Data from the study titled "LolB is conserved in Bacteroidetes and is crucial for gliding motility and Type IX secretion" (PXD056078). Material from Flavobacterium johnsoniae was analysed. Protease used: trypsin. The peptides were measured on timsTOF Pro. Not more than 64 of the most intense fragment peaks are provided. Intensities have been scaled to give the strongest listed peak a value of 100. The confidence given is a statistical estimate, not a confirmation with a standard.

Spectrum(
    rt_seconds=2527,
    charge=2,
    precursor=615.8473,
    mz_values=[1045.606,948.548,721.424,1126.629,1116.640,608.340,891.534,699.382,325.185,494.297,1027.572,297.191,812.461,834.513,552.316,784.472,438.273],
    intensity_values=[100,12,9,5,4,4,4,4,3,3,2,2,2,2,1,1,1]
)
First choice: NAPGGIINFISK
Confidence: 99%
Chemical formula: C56H91N15O16 | Backbone bonds with an ion: 8 of 11 | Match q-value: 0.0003 | Observed mass: 1229.680 Da | Order taken from the database: F9-K12
Ion assignments: 325.185 = internal PGGI, 438.273 = internal PGGII, 494.297 = y4, 552.316 = internal PGGIIN, 608.340 = y5, 721.424 = y6, 834.513 = y7, 891.534 = y8, 948.548 = y9, 1045.606 = y10, 1116.640 = y11